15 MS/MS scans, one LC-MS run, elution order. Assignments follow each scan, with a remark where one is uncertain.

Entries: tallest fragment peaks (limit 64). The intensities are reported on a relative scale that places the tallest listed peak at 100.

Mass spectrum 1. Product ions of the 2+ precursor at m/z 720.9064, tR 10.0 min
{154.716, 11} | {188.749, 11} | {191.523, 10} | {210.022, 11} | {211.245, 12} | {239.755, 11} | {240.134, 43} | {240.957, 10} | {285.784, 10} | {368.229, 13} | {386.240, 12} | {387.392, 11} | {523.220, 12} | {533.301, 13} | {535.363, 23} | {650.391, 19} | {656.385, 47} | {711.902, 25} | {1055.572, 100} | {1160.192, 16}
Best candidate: EKKPETPQEVKK [0.60]
Fragment matches: y9 (1055.572), y11++ (656.385), b3 (386.240), b2-H2O (240.134), b3-H2O (368.229), p-H2O++ (711.902)

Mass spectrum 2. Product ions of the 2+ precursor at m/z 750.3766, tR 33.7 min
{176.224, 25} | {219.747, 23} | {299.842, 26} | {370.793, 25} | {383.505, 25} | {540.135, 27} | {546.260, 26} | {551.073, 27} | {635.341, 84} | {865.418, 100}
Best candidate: VEEHRVDPEYVK [0.60]
Fragment matches: y5 (635.341), b7 (865.418), b9++ (546.260)

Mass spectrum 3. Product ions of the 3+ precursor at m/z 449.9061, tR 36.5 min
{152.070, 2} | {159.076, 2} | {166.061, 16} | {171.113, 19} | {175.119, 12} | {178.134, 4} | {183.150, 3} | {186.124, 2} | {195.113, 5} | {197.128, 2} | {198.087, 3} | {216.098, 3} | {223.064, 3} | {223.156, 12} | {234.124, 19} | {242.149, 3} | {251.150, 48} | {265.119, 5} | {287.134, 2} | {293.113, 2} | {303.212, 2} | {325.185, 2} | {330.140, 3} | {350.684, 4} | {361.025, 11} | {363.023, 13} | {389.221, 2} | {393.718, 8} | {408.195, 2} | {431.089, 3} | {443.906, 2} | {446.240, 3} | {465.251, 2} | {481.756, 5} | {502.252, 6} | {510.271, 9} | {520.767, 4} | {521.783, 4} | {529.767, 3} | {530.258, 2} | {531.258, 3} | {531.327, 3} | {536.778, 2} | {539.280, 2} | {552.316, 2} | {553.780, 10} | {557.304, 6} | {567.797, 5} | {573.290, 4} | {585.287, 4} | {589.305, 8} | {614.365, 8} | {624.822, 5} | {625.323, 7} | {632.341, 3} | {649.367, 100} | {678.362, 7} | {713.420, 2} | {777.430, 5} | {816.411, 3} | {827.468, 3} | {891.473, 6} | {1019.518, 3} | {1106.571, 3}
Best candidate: VAASGANVM(ox)EVKR [0.99]
Taxon: Aquifex aeolicus
Residues whose order the peaks leave open: E10-V11
Fragment matches: y1 (175.119), y2 (303.212), y4 (531.327), y5 (678.362), y6 (777.430), y6++ (389.221), y7 (891.473), y7++ (446.240), y8++ (481.756), y9 (1019.518), y9++ (510.271), y10 (1106.571), y10++ (553.780), y11++ (589.305), y12++ (624.822), b2 (171.113), b3 (242.149), y5-CH4SO (614.365), y10-CH4SO++ (521.783), y11-CH4SO++ (557.304), p-H2O+++ (443.906), int ASG-H2O (198.087), int ASG (216.098), int AASG (287.134), int SGAN (330.140), y12++ M+1 (625.323)

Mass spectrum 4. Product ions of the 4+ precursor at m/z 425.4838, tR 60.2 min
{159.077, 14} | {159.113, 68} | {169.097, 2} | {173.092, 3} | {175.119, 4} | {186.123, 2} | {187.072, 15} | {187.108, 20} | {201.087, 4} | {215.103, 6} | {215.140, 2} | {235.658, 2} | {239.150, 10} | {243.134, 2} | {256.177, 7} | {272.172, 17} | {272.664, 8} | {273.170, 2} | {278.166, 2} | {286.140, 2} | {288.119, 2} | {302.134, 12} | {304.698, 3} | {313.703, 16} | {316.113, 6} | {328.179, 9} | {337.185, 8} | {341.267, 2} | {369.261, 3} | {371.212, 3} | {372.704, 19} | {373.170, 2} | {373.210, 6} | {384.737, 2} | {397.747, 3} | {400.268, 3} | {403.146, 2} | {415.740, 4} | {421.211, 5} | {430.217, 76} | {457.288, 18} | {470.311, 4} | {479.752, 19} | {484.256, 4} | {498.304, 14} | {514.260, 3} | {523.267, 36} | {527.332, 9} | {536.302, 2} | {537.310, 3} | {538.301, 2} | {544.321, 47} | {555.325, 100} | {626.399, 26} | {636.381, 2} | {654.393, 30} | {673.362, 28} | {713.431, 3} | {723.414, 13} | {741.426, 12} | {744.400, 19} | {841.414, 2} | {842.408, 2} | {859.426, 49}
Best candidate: VRIEGVSVDAESGKPR [0.99]
Taxon: Aquifex aeolicus
Residues whose order the peaks leave open: V1-R2
Fragment matches: y1 (175.119), y2 (272.172), y3 (400.268), y4 (457.288), y5 (544.321), y5++ (272.664), y6 (673.362), y6++ (337.185), y7 (744.400), y7++ (372.704), y8 (859.426), y8++ (430.217), y9++ (479.752), y10++ (523.267), b2 (256.177), b3 (369.261), b4 (498.304), b5 (555.325), b5++ (278.166), b6 (654.393), b7 (741.426), b7++ (371.212), y6-H2O++ (328.179), y8-H2O (841.414), y8-NH3 (842.408), y8-H2O++ (421.211), y10-H2O++ (514.260), b2-NH3 (239.150), b5-H2O (537.310), b5-NH3 (538.301), b6-H2O (636.381), b7-H2O (723.414), a3 (341.267), a4 (470.311), a5 (527.332), a6 (626.399), a7 (713.431), int EG-CO (159.077), int VS-CO (159.113), int VS-H2O (169.097), int AE-CO (173.092), int GK (186.123), int EG (187.072), int VS (187.108), int AE (201.087), int VD (215.103), int IE-CO (215.140), int IE (243.134), int EGV (286.140), int AES (288.119), int SVD (302.134), int DAE (316.113), int EGVS (373.170), int DAES (403.146)

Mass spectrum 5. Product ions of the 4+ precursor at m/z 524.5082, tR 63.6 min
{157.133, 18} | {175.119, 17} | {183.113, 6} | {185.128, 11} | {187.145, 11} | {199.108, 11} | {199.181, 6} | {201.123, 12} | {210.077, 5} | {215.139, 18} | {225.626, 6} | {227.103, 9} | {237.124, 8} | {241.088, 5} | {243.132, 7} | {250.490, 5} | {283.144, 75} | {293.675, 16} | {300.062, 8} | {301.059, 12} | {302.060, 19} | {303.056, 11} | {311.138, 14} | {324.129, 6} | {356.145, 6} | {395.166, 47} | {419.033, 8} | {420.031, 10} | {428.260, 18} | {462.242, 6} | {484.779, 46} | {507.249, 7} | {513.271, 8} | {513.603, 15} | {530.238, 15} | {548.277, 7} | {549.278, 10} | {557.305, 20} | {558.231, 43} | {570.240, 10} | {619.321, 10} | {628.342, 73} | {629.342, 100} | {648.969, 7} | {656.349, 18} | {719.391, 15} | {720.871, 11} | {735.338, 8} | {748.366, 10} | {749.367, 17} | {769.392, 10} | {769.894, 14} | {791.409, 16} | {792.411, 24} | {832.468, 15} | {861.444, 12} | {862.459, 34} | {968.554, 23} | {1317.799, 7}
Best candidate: HGEAYPEEVDPQRPLTEK [0.90]
Taxon: Aquifex aeolicus
Residues whose order the peaks leave open: H1-E3, E8-D10, P11-K18
Fragment matches: y8 (968.554), y8++ (484.779), y11++ (656.349), y12++ (720.871), y13++ (769.392), y13+++ (513.271), b3 (324.129), b4 (395.166), b5 (558.231), a5 (530.238), int PEE (356.145), int PEEVD (570.240), y13+++ M+1 (513.603), y13++ M+1 (769.894)

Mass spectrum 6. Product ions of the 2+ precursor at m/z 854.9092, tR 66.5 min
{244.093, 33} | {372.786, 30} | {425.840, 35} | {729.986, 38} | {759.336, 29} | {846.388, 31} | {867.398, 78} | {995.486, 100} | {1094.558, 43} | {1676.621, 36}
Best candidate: NEEELVKNYEQASR [0.90]
Taxon: Aquifex aeolicus
Residues whose order the peaks leave open: N1-E2, E3-L5, N8-R14
Fragment matches: y7 (867.398), y8 (995.486), y9 (1094.558), b2 (244.093), b13-NH3++ (759.336), p-NH3++ (846.388)

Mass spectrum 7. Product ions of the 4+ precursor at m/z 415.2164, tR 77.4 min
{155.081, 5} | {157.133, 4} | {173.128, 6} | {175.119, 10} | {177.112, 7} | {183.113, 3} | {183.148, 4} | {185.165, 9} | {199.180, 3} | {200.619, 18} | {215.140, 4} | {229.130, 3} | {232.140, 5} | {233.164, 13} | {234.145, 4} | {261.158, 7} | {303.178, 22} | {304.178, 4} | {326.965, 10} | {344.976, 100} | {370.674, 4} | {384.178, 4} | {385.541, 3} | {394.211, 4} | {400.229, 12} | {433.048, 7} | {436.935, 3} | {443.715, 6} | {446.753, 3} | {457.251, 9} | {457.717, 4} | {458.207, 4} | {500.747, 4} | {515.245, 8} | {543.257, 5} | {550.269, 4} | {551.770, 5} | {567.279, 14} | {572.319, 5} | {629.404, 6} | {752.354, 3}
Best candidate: QKEDFHFIGVGPAGR [0.90]
Taxon: Aquifex aeolicus
Residues whose order the peaks leave open: Q1-G9
Fragment matches: y1 (175.119), y2 (232.140), y3 (303.178), y4 (400.229), y4++ (200.619), y5 (457.251), y5++ (229.130), b9++ (551.770), b6-H2O++ (384.178), b7-H2O++ (457.717), b7-NH3++ (458.207), b9-NH3++ (543.257)

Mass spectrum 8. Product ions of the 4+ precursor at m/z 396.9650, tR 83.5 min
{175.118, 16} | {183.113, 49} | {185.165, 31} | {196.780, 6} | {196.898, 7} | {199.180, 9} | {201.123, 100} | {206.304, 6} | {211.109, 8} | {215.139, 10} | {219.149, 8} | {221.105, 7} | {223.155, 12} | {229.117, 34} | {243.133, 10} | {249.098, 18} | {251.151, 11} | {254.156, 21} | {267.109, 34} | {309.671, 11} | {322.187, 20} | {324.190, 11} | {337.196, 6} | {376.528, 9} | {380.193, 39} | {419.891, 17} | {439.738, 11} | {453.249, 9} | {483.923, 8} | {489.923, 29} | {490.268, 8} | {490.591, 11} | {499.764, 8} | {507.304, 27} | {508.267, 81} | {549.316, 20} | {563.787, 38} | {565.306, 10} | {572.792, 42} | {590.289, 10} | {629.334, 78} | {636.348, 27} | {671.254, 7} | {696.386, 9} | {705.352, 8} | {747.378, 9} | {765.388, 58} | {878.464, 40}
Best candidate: VEVLEHIEEGKFR [0.99]
Taxon: Aquifex aeolicus
Residues whose order the peaks leave open: V1-E2, G10-K11
Fragment matches: y1 (175.118), y2 (322.187), y4 (507.304), y4++ (254.156), y5 (636.348), y6 (765.388), y7 (878.464), y7++ (439.738), y8++ (508.267), y9++ (572.792), y10++ (629.334), y10+++ (419.891), b2 (229.117), y5-H2O++ (309.671), y6-H2O (747.378), y8-NH3++ (499.764), y9-H2O++ (563.787), b2-H2O (211.109), a2 (201.123), int LE-CO (215.139), int HI-CO (223.155), int LE (243.133), int EH-H2O (249.098), int HI (251.151), int EH (267.109), int LEH (380.193)

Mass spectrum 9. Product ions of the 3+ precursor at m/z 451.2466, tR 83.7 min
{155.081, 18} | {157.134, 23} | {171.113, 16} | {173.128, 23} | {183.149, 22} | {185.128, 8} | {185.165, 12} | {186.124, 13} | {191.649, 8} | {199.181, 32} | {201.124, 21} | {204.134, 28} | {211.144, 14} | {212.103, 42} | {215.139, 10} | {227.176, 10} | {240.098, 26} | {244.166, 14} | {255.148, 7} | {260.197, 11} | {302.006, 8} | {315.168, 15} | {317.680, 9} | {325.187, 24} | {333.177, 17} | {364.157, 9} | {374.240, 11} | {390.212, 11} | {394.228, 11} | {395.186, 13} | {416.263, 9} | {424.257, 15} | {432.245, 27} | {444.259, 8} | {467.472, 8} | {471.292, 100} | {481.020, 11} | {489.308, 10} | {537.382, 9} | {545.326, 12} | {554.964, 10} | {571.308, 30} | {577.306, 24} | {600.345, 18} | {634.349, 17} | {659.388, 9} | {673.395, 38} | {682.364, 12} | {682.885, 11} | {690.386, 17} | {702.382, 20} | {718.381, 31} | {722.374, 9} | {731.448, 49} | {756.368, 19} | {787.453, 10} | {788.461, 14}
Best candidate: KALEEFYPNLK [0.99]
Taxon: Aquifex aeolicus
Residues whose order the peaks leave open: K1-E5, L10-K11
Fragment matches: y2 (260.197), y3 (374.240), y4 (471.292), y5 (634.349), y5++ (317.680), b5 (571.308), b6 (718.381), b4-H2O (424.257), a6 (690.386), int PNL (325.187)

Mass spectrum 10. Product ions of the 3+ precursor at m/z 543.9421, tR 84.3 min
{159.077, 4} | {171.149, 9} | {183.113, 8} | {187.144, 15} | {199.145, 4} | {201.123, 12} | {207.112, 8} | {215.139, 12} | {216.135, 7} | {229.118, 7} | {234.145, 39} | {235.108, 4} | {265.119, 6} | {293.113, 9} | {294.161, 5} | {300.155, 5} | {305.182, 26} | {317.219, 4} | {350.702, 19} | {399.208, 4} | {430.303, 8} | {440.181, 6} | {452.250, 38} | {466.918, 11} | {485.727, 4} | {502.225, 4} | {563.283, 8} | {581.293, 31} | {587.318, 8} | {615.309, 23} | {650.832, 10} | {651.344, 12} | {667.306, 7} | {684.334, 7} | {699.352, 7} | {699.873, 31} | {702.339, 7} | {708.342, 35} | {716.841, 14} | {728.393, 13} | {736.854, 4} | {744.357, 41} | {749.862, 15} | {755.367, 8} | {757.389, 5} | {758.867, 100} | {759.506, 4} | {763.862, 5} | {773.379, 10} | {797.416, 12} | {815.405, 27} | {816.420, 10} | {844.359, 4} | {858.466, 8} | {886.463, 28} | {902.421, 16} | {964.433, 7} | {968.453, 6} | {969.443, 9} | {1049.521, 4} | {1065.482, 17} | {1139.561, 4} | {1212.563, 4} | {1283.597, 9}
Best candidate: ITDRELSAYEFASK [0.99]
Taxon: Aquifex aeolicus
Residues whose order the peaks leave open: R4-E5, S7-A8, S13-K14
Fragment matches: y2 (234.145), y3 (305.182), y4 (452.250), y5 (581.293), y6 (744.357), y8 (902.421), y11++ (650.832), y12++ (708.342), y13++ (758.867), b2 (215.139), b5 (615.309), b6 (728.393), b8 (886.463), b9 (1049.521), y2-H2O (216.135), y5-H2O (563.283), y13-H2O++ (749.862), b7-H2O (797.416), b7-H2O++ (399.208), a2 (187.144), a5 (587.318), a8 (858.466), p++ (815.405), int SA (159.077), int LS-H2O (183.113), int LS (201.123), int AY-CO (207.112), int AY (235.108), int YE-CO (265.119), int YE (293.113), int YEF (440.181), int TDRE (502.225)

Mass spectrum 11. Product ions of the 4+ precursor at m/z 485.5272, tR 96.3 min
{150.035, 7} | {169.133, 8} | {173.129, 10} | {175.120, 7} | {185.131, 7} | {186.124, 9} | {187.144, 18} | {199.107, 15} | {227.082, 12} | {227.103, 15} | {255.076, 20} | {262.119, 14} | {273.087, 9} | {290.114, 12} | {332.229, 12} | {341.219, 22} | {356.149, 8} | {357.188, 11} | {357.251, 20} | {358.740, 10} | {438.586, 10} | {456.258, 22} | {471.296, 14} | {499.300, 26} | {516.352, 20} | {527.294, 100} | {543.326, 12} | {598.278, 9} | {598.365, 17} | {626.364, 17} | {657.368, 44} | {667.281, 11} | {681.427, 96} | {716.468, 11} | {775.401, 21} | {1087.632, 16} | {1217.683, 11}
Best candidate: RAEVAVPEEELSLAIGKK [0.90]
Taxon: Aquifex aeolicus
Residues whose order the peaks leave open: R1-E3, P7-E8, E9-L11, S12-L13, A14-I15, G16-K18
Fragment matches: y3 (332.229), y5 (516.352), y7 (716.468), y7++ (358.740), y10 (1087.632), y12++ (657.368), y12+++ (438.586), b3 (357.188), b4 (456.258), b5 (527.294), b6 (626.364), y9-NH3++ (471.296), a5 (499.300), a6 (598.365), int GK (186.124), int PE-CO (199.107), int PE (227.103)

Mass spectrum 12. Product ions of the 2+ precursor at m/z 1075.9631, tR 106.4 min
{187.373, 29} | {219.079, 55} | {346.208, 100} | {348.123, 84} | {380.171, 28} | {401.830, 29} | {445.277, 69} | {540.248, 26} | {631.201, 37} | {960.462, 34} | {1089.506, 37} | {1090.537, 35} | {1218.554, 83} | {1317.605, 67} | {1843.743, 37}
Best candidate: M(ox)AEENGWVEEEEEQVKAQ [0.90]
Taxon: Aquifex aeolicus
Residues whose order the peaks leave open: M1-A2, E4-W7, E11-Q14, K16-Q18
Fragment matches: y3 (346.208), y4 (445.277), y8 (960.462), y9 (1089.506), y10 (1218.554), y11 (1317.605), b2 (219.079), b3 (348.123), b6-NH3 (631.201)

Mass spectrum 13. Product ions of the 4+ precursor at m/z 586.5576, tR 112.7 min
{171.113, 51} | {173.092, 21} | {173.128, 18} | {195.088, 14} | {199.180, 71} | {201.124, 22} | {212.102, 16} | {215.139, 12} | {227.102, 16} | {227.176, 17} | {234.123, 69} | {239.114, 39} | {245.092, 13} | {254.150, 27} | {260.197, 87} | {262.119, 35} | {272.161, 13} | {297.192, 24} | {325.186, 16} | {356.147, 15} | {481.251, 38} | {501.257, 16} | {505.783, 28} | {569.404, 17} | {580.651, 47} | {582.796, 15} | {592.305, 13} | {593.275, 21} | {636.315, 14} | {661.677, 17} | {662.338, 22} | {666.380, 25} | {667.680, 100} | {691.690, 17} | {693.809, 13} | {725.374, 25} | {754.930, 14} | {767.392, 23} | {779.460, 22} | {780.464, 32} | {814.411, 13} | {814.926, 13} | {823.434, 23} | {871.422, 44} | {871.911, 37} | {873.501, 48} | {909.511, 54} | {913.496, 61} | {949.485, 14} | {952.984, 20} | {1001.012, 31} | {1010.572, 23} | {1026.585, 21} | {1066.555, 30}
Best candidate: GLTAPEEHTHFLHGLLTNDIK [0.90]
Taxon: Aquifex aeolicus
Residues whose order the peaks leave open: G1-L2, P5-E6, H8-L12, G14-D19, I20-K21
Fragment matches: y2 (260.197), y8 (873.501), y9 (1010.572), y9++ (505.783), y14++ (823.434), y15+++ (592.305), y17++ (1001.012), y17+++ (667.680), b2 (171.113), b3 (272.161), y14-NH3++ (814.926), b3-H2O (254.150), b4-H2O (325.186), int PEE (356.147)

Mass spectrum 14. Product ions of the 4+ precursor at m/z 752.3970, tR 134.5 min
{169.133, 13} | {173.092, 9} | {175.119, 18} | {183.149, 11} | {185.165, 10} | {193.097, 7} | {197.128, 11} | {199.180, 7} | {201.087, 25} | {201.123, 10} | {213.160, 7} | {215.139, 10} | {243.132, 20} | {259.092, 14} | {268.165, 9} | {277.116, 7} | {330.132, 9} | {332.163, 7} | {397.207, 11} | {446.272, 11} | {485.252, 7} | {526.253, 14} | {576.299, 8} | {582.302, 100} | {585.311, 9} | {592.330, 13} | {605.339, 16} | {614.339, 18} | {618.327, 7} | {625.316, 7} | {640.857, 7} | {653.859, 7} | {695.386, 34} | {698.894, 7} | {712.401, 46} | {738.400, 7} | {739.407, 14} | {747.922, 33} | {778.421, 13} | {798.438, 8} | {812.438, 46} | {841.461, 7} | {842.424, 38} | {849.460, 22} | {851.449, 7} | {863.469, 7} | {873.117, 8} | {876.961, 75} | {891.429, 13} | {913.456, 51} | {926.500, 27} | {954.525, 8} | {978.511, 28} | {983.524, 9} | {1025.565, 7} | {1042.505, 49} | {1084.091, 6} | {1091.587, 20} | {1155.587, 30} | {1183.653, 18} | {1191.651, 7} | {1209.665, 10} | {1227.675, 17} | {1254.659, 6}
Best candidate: KVVYVDHIATTPVAEEVLEAM(ox)LPYFR [0.99]
Taxon: Aquifex aeolicus
Residues whose order the peaks leave open: K1-H7, P12-V13, Y24-F25
Fragment matches: y1 (175.119), y3 (485.252), y3++ (243.132), y4 (582.302), y5 (695.386), y6 (842.424), y7 (913.456), y8 (1042.505), y9 (1155.587), y10 (1254.659), b7 (841.461), b8 (954.525), b9 (1025.565), b11 (1227.675), b11++ (614.339), b13++ (712.401), b14++ (747.922), b15++ (812.438), b16++ (876.961), b17++ (926.500), y6-CH4SO (778.421), y7-CH4SO (849.460), y8-CH4SO (978.511), y9-CH4SO (1091.587), b11-H2O (1209.665), b11-H2O++ (605.339), b12-H2O++ (653.859), b14-NH3++ (739.407), int PV-CO (169.133), int AT (173.092), int VL-CO (185.165), int PV (197.128), int AE (201.087), int VL (213.160), int EE (259.092), int PVA (268.165), int AEE (330.132), int AM(ox)L (332.163), int PVAE (397.207), int PVAEE (526.253), int PVAEEV (625.316)

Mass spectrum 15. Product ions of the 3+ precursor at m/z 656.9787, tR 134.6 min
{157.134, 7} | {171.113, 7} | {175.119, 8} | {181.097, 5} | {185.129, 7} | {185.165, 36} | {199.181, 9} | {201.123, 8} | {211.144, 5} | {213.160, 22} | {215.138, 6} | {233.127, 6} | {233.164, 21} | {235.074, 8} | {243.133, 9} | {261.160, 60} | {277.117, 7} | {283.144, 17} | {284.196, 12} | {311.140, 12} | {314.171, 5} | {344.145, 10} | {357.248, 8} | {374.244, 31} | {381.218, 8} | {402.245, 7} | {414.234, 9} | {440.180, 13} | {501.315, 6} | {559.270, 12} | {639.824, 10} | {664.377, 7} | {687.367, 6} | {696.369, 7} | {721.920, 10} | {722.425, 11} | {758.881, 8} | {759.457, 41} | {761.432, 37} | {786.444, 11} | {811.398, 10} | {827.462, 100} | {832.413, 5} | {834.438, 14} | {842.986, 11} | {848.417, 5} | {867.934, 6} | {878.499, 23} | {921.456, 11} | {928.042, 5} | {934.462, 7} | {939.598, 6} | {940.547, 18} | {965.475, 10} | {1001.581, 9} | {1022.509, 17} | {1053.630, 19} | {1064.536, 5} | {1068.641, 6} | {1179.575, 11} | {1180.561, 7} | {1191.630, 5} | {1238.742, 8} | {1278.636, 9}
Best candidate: M(ox)SLDDIVDVMFKGPEEK [0.90]
Taxon: Aquifex aeolicus
Residues whose order the peaks leave open: M1-S2, G13-K17
Fragment matches: y5 (559.270), y6 (687.367), y7 (834.438), y8 (965.475), y9 (1064.536), y10 (1179.575), y11 (1278.636), y11++ (639.824), y12++ (696.369), y14++ (811.398), y15++ (867.934), b2 (235.074)
Likely also present: IFIIPVEDVIR, 2+, precursor 657.39. Ions: y1 (175.119), b2 (261.160), b3 (374.244), y7 (827.462), y8 (940.547), y9 (1053.630)

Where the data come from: The biological material was derived from Aquifex aeolicus. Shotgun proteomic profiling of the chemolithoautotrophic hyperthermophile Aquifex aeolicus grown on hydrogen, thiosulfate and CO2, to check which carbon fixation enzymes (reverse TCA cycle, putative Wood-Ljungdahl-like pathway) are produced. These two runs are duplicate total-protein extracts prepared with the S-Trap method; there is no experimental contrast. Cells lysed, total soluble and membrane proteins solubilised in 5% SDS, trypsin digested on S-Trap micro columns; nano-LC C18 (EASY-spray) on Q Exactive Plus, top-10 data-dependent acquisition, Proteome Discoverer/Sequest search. Digestion enzyme: trypsin. Tandem mass spectra were obtained by HCD.